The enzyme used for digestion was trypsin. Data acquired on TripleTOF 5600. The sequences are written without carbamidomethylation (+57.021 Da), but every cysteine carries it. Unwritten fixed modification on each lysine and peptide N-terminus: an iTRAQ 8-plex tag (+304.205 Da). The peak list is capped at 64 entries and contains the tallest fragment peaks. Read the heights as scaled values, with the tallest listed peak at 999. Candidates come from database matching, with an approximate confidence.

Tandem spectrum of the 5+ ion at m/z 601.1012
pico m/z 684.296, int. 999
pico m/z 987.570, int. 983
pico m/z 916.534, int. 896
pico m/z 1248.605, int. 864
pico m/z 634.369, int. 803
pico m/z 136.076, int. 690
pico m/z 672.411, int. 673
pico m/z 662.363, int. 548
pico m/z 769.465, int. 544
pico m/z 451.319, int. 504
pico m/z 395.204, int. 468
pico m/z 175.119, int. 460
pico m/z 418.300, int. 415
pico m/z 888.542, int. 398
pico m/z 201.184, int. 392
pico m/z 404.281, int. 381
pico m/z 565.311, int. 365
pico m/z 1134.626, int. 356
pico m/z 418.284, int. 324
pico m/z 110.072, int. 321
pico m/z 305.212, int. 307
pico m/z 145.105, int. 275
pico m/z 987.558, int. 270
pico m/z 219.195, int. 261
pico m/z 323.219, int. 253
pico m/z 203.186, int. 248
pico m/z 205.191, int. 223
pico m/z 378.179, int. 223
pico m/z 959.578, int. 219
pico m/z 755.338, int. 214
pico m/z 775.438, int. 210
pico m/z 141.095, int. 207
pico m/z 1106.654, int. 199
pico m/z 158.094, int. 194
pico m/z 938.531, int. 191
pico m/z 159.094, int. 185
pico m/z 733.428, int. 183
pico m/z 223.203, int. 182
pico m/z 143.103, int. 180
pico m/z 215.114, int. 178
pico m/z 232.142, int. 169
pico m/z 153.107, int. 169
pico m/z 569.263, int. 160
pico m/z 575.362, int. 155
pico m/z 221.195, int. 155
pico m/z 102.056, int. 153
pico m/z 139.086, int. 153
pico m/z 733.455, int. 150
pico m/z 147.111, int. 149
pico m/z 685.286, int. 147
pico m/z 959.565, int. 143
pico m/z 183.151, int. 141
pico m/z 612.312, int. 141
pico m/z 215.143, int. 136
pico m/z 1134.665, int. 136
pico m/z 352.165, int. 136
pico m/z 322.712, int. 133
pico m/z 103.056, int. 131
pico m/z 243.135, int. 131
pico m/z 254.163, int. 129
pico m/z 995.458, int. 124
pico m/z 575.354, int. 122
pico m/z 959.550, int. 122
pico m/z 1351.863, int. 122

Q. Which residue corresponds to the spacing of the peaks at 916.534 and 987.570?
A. The gap comes to 71.036. The residue that fits is alanine (A), residue mass 71.037.

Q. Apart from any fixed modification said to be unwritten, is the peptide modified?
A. No, none to report.

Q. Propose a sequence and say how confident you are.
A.
- RGGPPFAFVEFEDPRDAEDAVYGR | 99%

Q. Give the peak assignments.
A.
mz,ion
102.06,imm E
136.08,imm Y
158.09,y1-NH3
175.12,y1
215.11,y2-NH3
232.14,y2
305.21,tag ion
378.18,y3-NH3
395.20,y3
565.31,y5
575.35,b3
672.41,b4
684.30,internal PRDAED
769.47,b5
888.54,a6
916.53,b6
959.58,a7
987.57,b7
995.46,y9
1134.63,b8
1248.61,y11

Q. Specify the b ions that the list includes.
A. b3, b4, b5, b6, b7 and b8.